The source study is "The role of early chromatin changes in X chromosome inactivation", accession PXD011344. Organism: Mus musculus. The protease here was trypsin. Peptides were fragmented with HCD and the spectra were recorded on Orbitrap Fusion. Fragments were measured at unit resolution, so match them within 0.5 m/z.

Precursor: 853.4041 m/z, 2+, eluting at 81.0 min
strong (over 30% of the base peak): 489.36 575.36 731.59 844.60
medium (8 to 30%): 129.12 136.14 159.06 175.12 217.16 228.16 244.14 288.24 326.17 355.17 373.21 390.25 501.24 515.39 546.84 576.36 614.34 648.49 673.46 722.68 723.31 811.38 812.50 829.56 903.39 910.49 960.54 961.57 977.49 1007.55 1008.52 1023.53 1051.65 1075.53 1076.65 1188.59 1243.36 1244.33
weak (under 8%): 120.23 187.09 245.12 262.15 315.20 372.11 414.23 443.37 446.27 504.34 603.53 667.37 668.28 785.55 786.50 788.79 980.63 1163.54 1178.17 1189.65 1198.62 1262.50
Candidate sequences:
1) [Acetyl]-SDQQLDCALDLMRR [0.99]
PTMs: acetylation on the N-terminus; Monoisotopic mass: 1704.7923 Da; Error: +0.8 ppm; Share of listed intensity explained: 55%; Cleavages seen: 9 of 13; Measured neutral mass: 1704.794 Da; Order not shown by the fragments: C7-A8, L9-D10, L11-R13
Explained peaks:
175.12	y1
217.16	a2
245.12	b2
355.17	b3-H2O
373.21	b3
489.36	y8^2+
501.24	b4
546.84	y9^2+
575.36	y4
576.36	y4 isotope
603.53	y10^2+
614.34	b5
667.37	y11^2+
673.46	y5-NH3
731.59	y12^2+
785.55	y6-H2O
788.79	y13^2+
844.60	precursor-H2O^2+
903.39	b8
960.54	y8-NH3
977.49	y8
1075.53	y9-NH3
1076.65	y9-NH3 isotope
1188.59	y10-NH3
1189.65	y10-NH3 isotope